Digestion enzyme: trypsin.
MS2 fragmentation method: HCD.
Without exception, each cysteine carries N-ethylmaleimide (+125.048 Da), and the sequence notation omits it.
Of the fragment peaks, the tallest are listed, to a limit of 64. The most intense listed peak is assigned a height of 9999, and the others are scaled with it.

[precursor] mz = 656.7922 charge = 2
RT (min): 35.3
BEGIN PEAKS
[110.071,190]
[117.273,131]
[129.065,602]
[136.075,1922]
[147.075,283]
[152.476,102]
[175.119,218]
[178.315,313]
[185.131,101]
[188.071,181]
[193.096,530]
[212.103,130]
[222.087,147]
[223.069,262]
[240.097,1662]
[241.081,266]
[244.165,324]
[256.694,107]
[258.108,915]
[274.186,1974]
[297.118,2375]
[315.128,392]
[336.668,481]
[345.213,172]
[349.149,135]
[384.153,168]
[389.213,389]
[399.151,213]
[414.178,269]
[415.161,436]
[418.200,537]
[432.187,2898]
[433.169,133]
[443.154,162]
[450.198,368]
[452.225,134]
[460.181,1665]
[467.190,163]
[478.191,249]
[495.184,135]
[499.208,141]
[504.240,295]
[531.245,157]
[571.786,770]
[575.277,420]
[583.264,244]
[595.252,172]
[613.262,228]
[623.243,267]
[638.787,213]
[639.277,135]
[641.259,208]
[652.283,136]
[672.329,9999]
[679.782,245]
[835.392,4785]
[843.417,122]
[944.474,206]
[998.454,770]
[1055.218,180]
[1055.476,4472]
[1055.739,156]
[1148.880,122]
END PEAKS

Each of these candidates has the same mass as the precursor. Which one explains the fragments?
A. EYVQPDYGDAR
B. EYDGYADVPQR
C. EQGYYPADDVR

EQGYYPADDVR, option C. Matched ions (b and y): 2 for A, 1 for B and 15 for C.

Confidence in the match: 99%
Peak identities: 175.12 y1; 274.19 y2; 389.21 y3; 504.24 y4; 575.28 y5; 672.33 y6; 336.67 y6++; 835.39 y7; 418.20 y7++; 998.45 y8; 1055.48 y9; 258.11 b2; 315.13 b3; 478.19 b4; 641.26 b5; 583.26 y10-H2O++; 240.10 b2-H2O; 241.08 b2-NH3; 297.12 b3-H2O; 460.18 b4-H2O; 623.24 b5-H2O; 450.20 a4; 613.26 a5; 349.15 internal-QGY; 384.15 internal-GYY; 399.15 internal-PADD; 136.08 immonium Y